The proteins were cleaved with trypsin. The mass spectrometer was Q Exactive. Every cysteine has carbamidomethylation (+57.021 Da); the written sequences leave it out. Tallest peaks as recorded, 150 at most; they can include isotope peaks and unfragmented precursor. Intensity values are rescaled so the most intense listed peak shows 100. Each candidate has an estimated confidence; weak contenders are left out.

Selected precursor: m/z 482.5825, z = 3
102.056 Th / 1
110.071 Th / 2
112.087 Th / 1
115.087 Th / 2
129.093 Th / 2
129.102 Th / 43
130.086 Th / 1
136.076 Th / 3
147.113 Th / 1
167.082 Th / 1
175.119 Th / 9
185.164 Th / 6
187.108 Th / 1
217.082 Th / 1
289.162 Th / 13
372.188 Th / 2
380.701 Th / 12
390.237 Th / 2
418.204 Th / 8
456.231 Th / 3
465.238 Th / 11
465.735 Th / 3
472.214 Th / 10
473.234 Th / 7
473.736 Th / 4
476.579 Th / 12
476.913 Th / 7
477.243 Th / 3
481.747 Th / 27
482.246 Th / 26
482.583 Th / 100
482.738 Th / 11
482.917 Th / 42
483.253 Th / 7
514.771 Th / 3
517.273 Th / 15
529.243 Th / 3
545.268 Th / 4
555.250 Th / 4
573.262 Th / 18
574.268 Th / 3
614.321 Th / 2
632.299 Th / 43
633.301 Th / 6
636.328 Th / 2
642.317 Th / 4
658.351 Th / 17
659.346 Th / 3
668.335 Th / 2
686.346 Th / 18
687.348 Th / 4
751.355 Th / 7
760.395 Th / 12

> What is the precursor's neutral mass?
Neutral mass = 3 × (m/z − 1.00728) = 1444.726 Da.

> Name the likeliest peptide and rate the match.
REGETLKDVENR
Assignment confidence: 0.99

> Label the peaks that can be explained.
p^3+ at 482.58 | y5 at 632.30 | p^3+ M+1 at 482.92 | b6 at 686.35 | b5 at 573.26 | a6 at 658.35 | y4 at 517.27 | y2 at 289.16 | y6^2+ at 380.70 | p-18^3+ at 476.58 | y6 at 760.40 | b8^2+ at 465.24 | b4 at 472.21 | y1 at 175.12 | y3 at 418.20 | p^3+ M+2 at 483.25 | p-18^3+ M+1 at 476.91 | y5 M+1 at 633.30 | b6 M+1 at 687.35 | a5 at 545.27 | b5-18 at 555.25 | b9^2+ at 514.77 | b8-18^2+ at 456.23 | b5 M+1 at 574.27 | p-18^3+ M+2 at 477.24 | b8^2+ M+1 at 465.74 | y6-17^2+ at 372.19 | b6-18 at 668.34 | imm. E at 102.06 | imm. R-17 at 112.09

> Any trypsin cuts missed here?
The number of missed sites is 2: after R1 and K7.

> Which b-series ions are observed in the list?
b4, b5, b6, b8 and b9.

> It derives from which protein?
Eukaryotic translation initiation factor 3 subunit G (BN1205_013280, A0A0F7UU07), residues 178 to 189.

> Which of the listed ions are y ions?
y1, y2, y3, y4, y5 and y6.